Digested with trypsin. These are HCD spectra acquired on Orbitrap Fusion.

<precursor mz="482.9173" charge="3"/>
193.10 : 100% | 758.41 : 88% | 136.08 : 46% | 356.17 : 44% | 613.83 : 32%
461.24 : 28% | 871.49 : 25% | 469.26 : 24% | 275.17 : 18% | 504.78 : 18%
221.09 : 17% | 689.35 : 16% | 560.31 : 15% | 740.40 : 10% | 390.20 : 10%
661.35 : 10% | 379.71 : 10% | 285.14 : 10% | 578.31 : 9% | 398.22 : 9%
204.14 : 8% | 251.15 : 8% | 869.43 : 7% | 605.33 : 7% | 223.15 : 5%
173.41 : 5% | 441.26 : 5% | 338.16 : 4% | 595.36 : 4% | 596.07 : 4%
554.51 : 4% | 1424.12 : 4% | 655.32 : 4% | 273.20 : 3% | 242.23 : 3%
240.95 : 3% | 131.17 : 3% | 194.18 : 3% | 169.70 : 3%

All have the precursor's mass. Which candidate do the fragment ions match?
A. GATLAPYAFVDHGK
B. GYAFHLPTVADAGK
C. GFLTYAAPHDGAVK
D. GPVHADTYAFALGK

B, which is GYAFHLPTVADAGK.

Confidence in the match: 99%
Peaks accounted for:
193.10  a2
758.41  y8
136.08  Imm-Y
356.17  int AFH
613.83  y12 2+
461.24  y5
871.49  y9
469.26  int AFHL
275.17  y3
504.78  y10 2+
221.09  b2
689.35  b6
560.31  y6
740.40  y8-H2O
390.20  y4
661.35  y7
379.71  y8 2+
285.14  int FH
578.31  y11 2+
398.22  int FHL
204.14  y2
251.15  int HL
869.43  b8-H2O